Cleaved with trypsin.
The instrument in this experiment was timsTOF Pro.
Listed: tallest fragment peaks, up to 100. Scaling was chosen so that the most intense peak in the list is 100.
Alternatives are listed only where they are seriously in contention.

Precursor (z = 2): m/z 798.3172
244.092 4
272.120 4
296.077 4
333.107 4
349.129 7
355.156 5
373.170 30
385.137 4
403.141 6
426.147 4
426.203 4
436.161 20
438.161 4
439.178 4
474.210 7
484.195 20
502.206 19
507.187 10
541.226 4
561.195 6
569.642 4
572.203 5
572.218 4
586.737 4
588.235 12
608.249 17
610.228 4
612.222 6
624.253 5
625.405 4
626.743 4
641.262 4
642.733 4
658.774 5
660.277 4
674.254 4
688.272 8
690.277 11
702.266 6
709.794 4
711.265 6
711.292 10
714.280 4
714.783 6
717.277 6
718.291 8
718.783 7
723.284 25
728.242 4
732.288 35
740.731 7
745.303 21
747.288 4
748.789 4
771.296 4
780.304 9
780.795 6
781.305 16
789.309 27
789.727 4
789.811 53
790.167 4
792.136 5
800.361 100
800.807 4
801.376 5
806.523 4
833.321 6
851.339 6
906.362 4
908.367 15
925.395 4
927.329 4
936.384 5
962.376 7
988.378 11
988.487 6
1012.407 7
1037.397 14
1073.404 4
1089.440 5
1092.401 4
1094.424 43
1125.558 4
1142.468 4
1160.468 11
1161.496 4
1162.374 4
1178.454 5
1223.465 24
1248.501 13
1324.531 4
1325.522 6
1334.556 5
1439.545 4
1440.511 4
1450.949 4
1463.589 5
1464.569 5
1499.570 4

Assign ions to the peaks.
244.09 y2-H2O
272.12 b3
349.13 y3
355.16 b4-H2O
373.17 b4
403.14 int(GDTE)
436.16 y4
484.20 b5-H2O
502.21 b5
541.23 b6-H2O
608.25 y6
624.25 b12 2+
658.77 b13-H2O 2+
660.28 a7
688.27 b7
711.27 y13-H2O 2+
723.28 b14-H2O 2+
732.29 b14 2+
745.30 y7
748.79 y14 2+
789.31 precursor-H2O 2+
789.81 precursor-NH3 2+
833.32 b8-H2O
851.34 b8
908.37 y8
988.38 b9
1037.40 y9
1089.44 b10
1094.42 y10
1142.47 b11-H2O
1160.47 b11
1223.47 y11
1324.53 y12
1334.56 b13
1439.55 y13
1463.59 b14

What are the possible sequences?
VGDTEGEYHTASSEN
Confidence: confident
Not ruled out: none close

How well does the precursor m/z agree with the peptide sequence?
The calculated m/z equals 798.3264; accordingly, the error equals -11.6 ppm.

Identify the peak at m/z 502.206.
That peak, m/z 502.206, is b5: the first 5 residues (VGDTE), charge 1+.

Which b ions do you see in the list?
b3, b4, b5, b7, b8, b9, b10, b11, b12, b13 and b14.